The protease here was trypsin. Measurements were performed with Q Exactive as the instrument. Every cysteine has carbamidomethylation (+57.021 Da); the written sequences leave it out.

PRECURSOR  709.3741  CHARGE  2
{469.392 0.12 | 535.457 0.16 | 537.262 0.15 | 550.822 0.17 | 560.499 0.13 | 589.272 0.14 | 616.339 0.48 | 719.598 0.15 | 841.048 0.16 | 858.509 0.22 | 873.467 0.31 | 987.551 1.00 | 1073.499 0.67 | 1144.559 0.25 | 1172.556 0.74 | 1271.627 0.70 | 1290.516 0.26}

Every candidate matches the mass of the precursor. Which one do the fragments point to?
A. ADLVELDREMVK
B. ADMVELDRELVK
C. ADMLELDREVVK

Select C (ADMLELDREVVK).

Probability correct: 98%
Fragment annotation: 858.509 -> y7+, 987.551 -> y8+, 550.822 -> y9++, 616.339 -> y10++, 1073.499 -> b9+, 1172.556 -> b10+, 1271.627 -> b11+